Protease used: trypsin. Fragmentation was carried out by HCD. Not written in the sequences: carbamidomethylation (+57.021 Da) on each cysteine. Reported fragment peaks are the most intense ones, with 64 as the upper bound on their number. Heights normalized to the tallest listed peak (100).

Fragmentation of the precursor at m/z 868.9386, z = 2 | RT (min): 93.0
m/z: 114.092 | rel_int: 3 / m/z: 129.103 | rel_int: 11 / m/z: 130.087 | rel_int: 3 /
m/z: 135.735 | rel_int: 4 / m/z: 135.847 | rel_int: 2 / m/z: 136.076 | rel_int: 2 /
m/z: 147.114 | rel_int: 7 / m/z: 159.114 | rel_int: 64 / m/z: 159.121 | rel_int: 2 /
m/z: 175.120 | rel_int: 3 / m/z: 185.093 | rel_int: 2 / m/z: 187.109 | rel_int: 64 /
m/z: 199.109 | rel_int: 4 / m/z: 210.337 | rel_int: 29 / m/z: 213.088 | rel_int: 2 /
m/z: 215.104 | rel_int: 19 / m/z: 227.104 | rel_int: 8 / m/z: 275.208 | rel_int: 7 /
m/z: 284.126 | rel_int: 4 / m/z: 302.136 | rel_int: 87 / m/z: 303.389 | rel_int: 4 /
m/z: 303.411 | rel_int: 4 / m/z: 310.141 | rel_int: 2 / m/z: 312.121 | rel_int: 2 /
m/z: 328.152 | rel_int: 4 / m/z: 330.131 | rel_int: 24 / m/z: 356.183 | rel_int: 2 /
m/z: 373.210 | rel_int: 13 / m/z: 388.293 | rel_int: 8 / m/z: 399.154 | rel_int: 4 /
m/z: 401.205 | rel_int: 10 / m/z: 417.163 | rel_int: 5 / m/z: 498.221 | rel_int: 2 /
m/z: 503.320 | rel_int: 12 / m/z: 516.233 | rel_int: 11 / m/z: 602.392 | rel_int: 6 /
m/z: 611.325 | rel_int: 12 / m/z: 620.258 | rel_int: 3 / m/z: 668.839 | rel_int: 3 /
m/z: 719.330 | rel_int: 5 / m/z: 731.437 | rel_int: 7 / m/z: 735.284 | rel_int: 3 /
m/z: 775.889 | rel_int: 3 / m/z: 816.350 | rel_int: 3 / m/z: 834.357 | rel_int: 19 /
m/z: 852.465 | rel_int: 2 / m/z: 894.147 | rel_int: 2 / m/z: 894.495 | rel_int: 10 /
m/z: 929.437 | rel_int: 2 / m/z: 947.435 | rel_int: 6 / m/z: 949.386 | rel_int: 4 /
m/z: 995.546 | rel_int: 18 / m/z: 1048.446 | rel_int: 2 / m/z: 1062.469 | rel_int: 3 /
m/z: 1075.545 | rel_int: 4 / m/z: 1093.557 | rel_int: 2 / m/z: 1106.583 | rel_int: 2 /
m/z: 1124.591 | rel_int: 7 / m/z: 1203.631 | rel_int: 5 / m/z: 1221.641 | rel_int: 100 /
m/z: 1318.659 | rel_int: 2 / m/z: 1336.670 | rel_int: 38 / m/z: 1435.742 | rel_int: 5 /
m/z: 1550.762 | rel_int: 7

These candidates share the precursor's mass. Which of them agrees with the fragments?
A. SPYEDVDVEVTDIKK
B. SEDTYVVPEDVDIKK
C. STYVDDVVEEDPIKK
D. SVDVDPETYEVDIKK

D fits best. b and y ions that find a matching peak: 5 for A, 5 for B, 3 for C and 20 for D.

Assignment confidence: 99%
Annotated peaks:
| m/z | ion |
|---|---|
| 129.103 | y(1)-H2O |
| 130.087 | y(1)-NH3 |
| 136.076 | Y immonium |
| 147.114 | y(1) |
| 159.114 | a(2) |
| 185.093 | DP-CO internal |
| 187.109 | b(2) |
| 199.109 | PE-CO internal |
| 213.088 | DP internal |
| 215.104 | VD internal |
| 227.104 | PE internal |
| 275.208 | y(2) |
| 284.126 | b(3)-H2O |
| 302.136 | b(3) |
| 310.141 | PET-H2O internal |
| 328.152 | PET internal |
| 330.131 | DVD internal |
| 373.210 | a(4) |
| 388.293 | y(3) |
| 401.205 | b(4) |
| 498.221 | b(5)-H2O |
| 503.320 | y(4) |
| 516.233 | b(5) |
| 602.392 | y(5) |
| 611.325 | y(10)²⁺ |
| 620.258 | PETYE internal |
| 668.839 | y(11)²⁺ |
| 719.330 | PETYEV internal |
| 731.437 | y(6) |
| 775.889 | y(13)²⁺ |
| 894.495 | y(7) |
| 995.546 | y(8) |
| 1106.583 | y(9)-H2O |
| 1124.591 | y(9) |
| 1203.631 | y(10)-H2O |
| 1221.641 | y(10) |
| 1318.659 | y(11)-H2O |
| 1336.670 | y(11) |
| 1435.742 | y(12) |
| 1550.762 | y(13) |